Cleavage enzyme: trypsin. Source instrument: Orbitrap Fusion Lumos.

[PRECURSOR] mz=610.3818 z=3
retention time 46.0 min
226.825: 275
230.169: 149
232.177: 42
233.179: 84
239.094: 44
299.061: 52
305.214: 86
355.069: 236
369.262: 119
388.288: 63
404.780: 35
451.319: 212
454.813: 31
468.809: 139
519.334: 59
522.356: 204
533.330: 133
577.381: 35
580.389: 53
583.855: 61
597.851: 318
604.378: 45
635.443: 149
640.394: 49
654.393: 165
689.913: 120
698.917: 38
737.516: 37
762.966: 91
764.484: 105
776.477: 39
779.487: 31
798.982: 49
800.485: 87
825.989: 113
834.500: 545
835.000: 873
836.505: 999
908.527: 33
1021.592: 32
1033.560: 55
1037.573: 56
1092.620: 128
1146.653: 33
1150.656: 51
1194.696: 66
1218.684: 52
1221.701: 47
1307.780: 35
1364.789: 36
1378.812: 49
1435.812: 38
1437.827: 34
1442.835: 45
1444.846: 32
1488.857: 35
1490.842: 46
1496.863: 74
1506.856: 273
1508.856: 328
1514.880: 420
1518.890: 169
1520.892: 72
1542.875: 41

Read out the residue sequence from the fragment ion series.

Precursor m/z = 610.3818, charge = 3+, neutral mass = 1828.124 Da.

The y series is read from the C-terminus and starts from water plus a proton (19.018):
y1 451.319: +432.301 = K(+304.21)
y2 522.356: +71.037 = A
y3 635.443: +113.087 = L/I
y4 764.484: +129.041 = E
y6 1021.592: +257.108 = a gap that could be A + W, or E + Q
y7 1092.620: +71.028 = A
End of the y ladder to MH+: 736.51 = K(+304.21) with the terminal +304.21

Beginning at a proton (1.007), read the b ions from the N-terminus:
b1 737.516: +736.509 = K(+304.21) with the terminal +304.21
b 1194.696: +457.180 = an unassigned stretch
b 1307.780: +113.084 = L/I
b 1378.812: +71.032 = A
MH+ less water exceeds the last b ion by 432.31, corresponding to K(+304.21)

Result: [+304.2071]-K[+304.2071]A[257.108]ELAK[+304.2071], incomplete where a mass is shown. Each L may be isoleucine.

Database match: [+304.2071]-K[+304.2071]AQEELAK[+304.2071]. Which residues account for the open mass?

257.108 = QE (calculated 257.101)
Its calculated mass is 1828.124 Da, and the precursor gives 1828.124.

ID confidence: very high, 99%
Annotation: intact tag 305.214, b1++ 369.262, b2++ 404.780, y1 451.319, b3++ 468.809, y2 522.356, b4++ 533.330, b5++ 597.851, prec-H2O+++ 604.378, y3 635.443, b6++ 654.393, b7++ 689.913, b1 737.516, y4 764.484, y6 1021.592, y7 1092.620, b5 1194.696, b6 1307.780, b7 1378.812